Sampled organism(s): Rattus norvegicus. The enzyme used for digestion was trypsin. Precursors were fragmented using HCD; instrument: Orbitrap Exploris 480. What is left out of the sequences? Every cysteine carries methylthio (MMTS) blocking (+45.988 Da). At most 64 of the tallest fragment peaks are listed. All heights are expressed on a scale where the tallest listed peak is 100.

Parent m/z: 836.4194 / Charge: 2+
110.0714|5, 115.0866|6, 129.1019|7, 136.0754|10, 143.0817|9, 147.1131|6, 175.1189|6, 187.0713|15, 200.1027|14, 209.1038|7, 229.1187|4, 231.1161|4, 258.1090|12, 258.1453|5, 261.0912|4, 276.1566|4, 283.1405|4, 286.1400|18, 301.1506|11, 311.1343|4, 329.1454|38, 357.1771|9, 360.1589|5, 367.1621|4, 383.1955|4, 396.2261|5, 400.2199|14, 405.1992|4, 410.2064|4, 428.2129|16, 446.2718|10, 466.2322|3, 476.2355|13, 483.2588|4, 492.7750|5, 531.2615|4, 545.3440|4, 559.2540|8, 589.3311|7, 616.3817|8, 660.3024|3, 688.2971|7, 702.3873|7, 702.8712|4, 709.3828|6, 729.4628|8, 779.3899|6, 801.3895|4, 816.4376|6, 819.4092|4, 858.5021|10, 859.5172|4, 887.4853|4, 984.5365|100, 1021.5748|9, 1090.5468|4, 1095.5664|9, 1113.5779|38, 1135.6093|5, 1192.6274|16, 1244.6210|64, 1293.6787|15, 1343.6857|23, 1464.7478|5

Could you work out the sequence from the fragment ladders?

The precursor is at m/z 836.4194, its charge is 2+, and its neutral mass is 1670.824 Da.

Start at 19.018 (water plus a proton) and follow the y series from the C-terminus:
y1 147.1131: +128.0953 = K
y2 276.1566: +129.0435 = E
y3 405.1992: +129.0426 = E
y4 476.2355: +71.0363 = A
y(n) 816.4376: +340.2021 = a gap that this step does not resolve
y(n) 887.4853: +71.0477 = A
y(n) 984.5365: +97.0512 = P
y(n) 1113.5779: +129.0414 = E
y(n) 1244.6210: +131.0431 = M
y(n) 1343.6857: +99.0647 = V
Delta mass, final y ion to intact peptide (MH+): 328.15 = a gap that this step does not resolve

Series: b; read from: N-terminus; start: a proton (1.007):
b2 143.0817: +142.0744 = perhaps A + A
b3 200.1027: +57.0210 = G
b4 329.1454: +129.0427 = E
b5 428.2129: +99.0675 = V
b6 559.2540: +131.0411 = M
b7 688.2971: +129.0431 = E

These singly charged ions give only part of the sequence: [142.0744]GEVMEPA[340.2021]AEEK.

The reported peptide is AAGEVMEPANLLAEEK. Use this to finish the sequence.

AA weighs 142.074, for the gap of 142.0744.
NLL weighs 340.211, for the gap of 340.2021.
The peptide's calculated mass is 1670.819 Da.

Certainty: 99%
Annotated peaks: [(115.0866, "a2"), (129.1019, "y1-H2O"), (143.0817, "b2"), (147.1131, "y1"), (187.0713, "internal-GE"), (200.1027, "b3"), (229.1187, "internal-EV"), (231.1161, "internal-VM"), (258.1090, "internal-AGE"), (258.1453, "y2-H2O"), (261.0912, "internal-ME"), (276.1566, "y2"), (283.1405, "internal-PAN"), (286.1400, "internal-GEV"), (301.1506, "a4"), (311.1343, "b4-H2O"), (329.1454, "b4"), (357.1771, "internal-AGEV"), (360.1589, "internal-EVM"), (396.2261, "internal-PANL"), (400.2199, "a5"), (405.1992, "y3"), (410.2064, "b5-H2O"), (428.2129, "b5"), (476.2355, "y4"), (492.7750, "y9²⁺"), (531.2615, "a6"), (559.2540, "b6"), (660.3024, "a7"), (688.2971, "b7"), (816.4376, "y7"), (887.4853, "y8"), (984.5365, "y9"), (1095.5664, "y10-H2O"), (1113.5779, "y10"), (1244.6210, "y11"), (1343.6857, "y12")]